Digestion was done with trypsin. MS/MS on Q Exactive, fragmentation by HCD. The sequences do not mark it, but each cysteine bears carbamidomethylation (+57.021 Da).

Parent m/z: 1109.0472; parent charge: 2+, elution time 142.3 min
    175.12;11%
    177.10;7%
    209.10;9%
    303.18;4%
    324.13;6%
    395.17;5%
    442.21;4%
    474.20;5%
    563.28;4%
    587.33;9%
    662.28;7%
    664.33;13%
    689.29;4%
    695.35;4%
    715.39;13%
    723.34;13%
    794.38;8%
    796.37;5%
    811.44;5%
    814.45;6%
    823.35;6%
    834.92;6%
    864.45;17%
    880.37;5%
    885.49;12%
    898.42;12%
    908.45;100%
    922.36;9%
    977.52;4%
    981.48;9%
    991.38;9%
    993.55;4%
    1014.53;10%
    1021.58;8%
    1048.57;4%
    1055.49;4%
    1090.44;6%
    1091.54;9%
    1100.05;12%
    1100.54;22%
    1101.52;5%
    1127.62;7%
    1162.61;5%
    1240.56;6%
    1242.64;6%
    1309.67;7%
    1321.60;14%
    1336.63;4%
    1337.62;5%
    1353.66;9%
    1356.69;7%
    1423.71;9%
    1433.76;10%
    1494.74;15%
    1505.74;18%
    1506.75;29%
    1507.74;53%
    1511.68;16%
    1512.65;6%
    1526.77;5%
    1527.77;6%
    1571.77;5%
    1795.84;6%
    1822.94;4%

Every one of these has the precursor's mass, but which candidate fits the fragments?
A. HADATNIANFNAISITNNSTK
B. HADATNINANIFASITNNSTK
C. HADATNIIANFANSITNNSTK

A, i.e. HADATNIANFNAISITNNSTK. Ion matches (b and y): 18 for A, 11 for B and 10 for C.

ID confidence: very strong
Fragment matches:
563.28 → y_5
664.33 → y_6
864.45 → y_8
977.52 → y_9
1048.57 → y_10
1162.61 → y_11
1309.67 → y_12
1423.71 → y_13
1494.74 → y_14
1822.94 → y_17
209.10 → b_2
324.13 → b_3
395.17 → b_4
723.34 → b_7
794.38 → b_8
1055.49 → b_10
1240.56 → b_12
1353.66 → b_13
1336.63 → b_13-NH3
695.35 → a_7
1100.05 → prec-H2O^2
1100.54 → prec-NH3^2